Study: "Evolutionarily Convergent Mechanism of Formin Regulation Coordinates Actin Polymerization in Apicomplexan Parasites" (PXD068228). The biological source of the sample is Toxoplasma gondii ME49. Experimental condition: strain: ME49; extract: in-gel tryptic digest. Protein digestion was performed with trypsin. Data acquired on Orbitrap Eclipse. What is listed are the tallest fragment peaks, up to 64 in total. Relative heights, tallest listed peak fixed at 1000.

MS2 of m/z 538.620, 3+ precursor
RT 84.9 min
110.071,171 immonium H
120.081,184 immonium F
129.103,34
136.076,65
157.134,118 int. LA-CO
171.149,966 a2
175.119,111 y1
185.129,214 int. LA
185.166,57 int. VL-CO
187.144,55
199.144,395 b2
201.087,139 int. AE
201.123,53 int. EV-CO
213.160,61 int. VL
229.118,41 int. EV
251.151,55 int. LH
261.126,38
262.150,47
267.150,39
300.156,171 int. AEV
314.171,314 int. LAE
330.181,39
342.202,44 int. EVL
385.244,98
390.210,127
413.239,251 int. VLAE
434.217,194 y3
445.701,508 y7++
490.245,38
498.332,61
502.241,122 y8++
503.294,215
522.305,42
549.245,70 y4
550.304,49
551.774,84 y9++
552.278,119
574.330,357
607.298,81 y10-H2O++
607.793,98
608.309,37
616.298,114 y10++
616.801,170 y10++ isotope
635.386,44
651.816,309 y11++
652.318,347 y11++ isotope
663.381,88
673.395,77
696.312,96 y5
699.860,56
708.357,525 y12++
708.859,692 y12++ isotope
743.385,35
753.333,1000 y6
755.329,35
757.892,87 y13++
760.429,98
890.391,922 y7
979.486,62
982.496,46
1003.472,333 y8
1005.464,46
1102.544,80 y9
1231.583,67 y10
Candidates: {"VVLAEVLHGFDC[+57.0215]VR": "confident, 99%"}
Modifications: carbamidomethylation on C12
Calculated monoisotopic mass: 1612.8395 Da
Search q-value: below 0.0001
Organism: Toxoplasma gondii
Order not shown by the fragments: C12-V13